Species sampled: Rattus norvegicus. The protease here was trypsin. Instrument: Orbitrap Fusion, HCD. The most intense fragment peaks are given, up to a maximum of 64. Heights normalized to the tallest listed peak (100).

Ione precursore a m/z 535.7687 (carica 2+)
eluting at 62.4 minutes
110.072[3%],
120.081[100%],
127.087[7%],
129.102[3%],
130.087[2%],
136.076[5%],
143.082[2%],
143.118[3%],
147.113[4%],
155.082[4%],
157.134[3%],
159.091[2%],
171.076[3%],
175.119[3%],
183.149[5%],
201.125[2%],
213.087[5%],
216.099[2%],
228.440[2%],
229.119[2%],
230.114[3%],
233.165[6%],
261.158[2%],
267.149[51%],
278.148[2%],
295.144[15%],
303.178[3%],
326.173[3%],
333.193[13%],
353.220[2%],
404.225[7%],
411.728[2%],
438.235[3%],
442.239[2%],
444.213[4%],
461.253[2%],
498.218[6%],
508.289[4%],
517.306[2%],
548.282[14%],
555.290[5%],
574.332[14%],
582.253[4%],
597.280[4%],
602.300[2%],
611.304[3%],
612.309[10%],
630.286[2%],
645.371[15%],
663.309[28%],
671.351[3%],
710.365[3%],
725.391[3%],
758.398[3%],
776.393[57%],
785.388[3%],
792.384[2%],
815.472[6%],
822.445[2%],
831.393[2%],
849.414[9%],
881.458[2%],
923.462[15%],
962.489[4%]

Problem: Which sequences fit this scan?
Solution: FFIDSQWK
Confidence: confident, 99%
Lower-ranked matches: none

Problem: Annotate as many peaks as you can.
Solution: 147.11 y1 | 333.19 y2 | 461.25 y3 | 548.28 y4 | 663.31 y5 | 776.39 y6 | 923.46 y7 | 295.14 b2 | 129.10 y1-H2O | 130.09 y1-NH3 | 267.15 a2 | 201.13 internal ID-CO | 216.10 internal SQ | 229.12 internal ID | 233.17 internal FI-CO | 261.16 internal FI | 120.08 immonium F | 159.09 immonium W

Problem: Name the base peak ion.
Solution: The peak at m/z 120.081 comes from immonium F, that is, the immonium ion of phenylalanine.

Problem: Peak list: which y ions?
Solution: y1, y2, y3, y4, y5, y6 and y7.